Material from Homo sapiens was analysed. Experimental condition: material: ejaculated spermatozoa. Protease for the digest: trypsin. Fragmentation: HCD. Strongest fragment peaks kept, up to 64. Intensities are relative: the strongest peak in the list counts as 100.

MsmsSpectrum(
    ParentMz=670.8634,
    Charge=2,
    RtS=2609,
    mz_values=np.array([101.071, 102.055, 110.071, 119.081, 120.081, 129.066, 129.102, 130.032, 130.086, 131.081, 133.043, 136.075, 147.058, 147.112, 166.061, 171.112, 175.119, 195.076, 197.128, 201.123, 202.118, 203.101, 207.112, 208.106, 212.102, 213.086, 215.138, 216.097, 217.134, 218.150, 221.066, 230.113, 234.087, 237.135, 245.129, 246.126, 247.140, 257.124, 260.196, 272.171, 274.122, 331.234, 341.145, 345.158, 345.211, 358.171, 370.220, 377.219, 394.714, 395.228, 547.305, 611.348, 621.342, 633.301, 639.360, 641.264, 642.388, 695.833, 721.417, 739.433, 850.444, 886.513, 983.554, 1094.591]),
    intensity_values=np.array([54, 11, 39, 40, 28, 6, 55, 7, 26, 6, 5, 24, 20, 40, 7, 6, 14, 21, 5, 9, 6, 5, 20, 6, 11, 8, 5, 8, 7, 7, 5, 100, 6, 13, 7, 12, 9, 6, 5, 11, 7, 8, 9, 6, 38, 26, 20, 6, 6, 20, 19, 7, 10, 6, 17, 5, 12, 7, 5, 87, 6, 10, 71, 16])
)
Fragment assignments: Q immonium (101.071), F immonium (120.081), y1-H2O+ (129.102), y1-NH3+ (130.086), y1+ (147.112), int. VP (197.128), int. TV (201.123), a2+ (202.118), b2-H2O+ (212.102), b2-NH3+ (213.086), int. PF-CO (217.134), b2+ (230.113), int. PF (245.129), int. QQ (257.124), b3-NH3+ (341.145), y3+ (345.211), b3+ (358.171), y7++ (370.220), int. PPTV (395.228), y10-H2O++ (547.305), y7-H2O+ (721.417), y7+ (739.433), y9+ (983.554), y10-NH3+ (1094.591)
First choice: TQQPFPPTVPTK
Match confidence: almost certain, 99%
Modifications: none
Molecular formula: C62H97N15O18
Cleavages seen: 5 of 11
From protein: Sperm-associated microtubule inner protein 4 (SPMIP4, Q8N865)
Order not fixed by the main ion series: T1-Q2, P4-F5, P6-V9, P10-T11